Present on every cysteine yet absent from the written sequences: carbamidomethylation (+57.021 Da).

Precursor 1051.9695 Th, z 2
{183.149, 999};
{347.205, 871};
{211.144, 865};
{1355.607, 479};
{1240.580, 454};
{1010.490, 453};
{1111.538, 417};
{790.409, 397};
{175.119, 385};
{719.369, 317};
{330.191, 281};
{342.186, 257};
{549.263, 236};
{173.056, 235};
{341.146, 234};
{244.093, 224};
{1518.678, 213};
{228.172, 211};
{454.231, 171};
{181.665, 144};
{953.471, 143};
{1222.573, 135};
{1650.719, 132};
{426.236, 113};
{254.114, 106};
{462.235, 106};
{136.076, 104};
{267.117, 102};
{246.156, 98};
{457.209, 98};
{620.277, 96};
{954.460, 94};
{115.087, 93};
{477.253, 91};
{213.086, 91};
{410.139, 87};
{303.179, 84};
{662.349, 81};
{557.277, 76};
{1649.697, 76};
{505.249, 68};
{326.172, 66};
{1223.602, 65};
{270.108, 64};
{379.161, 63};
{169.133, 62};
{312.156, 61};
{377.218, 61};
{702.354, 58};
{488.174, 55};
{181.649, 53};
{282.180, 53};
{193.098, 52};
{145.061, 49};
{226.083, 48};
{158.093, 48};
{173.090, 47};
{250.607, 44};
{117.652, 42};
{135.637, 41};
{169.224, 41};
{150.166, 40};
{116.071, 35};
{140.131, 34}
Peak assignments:
m/z 183.149: int PL-28
m/z 347.205: y3
m/z 211.144: int PL
m/z 1355.607: y13
m/z 1240.580: y12
m/z 1010.490: y10
m/z 1111.538: y11
m/z 790.409: y8
m/z 175.119: y1
m/z 719.369: y7
m/z 342.186: int PLM
m/z 549.263: y5
m/z 173.056: b2
m/z 341.146: b4
m/z 244.093: b3
m/z 1518.678: y14
m/z 454.231: b5
m/z 953.471: y9
m/z 1222.573: y12-18
m/z 426.236: a5
m/z 462.235: y4
m/z 136.076: imm Y
m/z 246.156: y2
m/z 620.277: int PLMYD
m/z 410.139: int MYD
m/z 662.349: y6
m/z 1649.697: y15
m/z 505.249: int PLMY
m/z 282.180: int APL
m/z 145.061: a2
m/z 226.083: b3-18
m/z 158.093: y1-17
Sequence: DGAPLMYDETGYAGLSDTAR - 0.99
Elemental formula: C89H135N23O34S
Calculated mass: 2101.9262 Da
Precursor mass error: -0.9 ppm
Matched intensity: 77%
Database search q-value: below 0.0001
Precursor neutral mass: 2101.924 Da
Stretches of unproven order: D1-G2

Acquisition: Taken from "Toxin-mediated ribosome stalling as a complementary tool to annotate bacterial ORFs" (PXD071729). Material from Mycobacterium tuberculosis H37Rv was analysed. The proteins were cleaved with trypsin. Instrument of acquisition: Orbitrap Eclipse.